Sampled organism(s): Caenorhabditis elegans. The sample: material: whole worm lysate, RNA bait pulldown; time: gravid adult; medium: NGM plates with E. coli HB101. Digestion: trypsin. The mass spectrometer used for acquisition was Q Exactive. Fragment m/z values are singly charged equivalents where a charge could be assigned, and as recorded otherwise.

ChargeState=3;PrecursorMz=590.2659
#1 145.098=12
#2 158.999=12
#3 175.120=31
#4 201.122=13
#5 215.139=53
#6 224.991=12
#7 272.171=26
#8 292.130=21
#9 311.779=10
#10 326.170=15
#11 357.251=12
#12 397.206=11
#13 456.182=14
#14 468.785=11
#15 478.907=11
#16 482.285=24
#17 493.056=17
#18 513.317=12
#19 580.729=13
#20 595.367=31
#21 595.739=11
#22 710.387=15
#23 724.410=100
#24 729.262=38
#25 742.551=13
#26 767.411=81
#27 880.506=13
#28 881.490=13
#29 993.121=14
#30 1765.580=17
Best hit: HSASC(+57.02)DAC(+57.02)LGDIIGHR (confidence 90%)
Molecular formula: C70H113N25O25S2
Precursor mass error: -1.3 ppm
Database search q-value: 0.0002
Marked peaks:
#1 145.098=12 unassigned
#2 158.999=12 unassigned
#3 175.120=31 y1
#4 201.122=13 unassigned
#5 215.139=53 unassigned
#6 224.991=12 unassigned
#7 272.171=26 unassigned
#8 292.130=21 unassigned
#9 311.779=10 unassigned
#10 326.170=15 unassigned
#11 357.251=12 unassigned
#12 397.206=11 unassigned
#13 456.182=14 unassigned
#14 468.785=11 unassigned
#15 478.907=11 unassigned
#16 482.285=24 y4
#17 493.056=17 unassigned
#18 513.317=12 unassigned
#19 580.729=13 unassigned
#20 595.367=31 y5
#21 595.739=11 unassigned
#22 710.387=15 y6
#23 724.410=100 unassigned
#24 729.262=38 b7
#25 742.551=13 unassigned
#26 767.411=81 y7
#27 880.506=13 y8
#28 881.490=13 unassigned
#29 993.121=14 unassigned
#30 1765.580=17 unassigned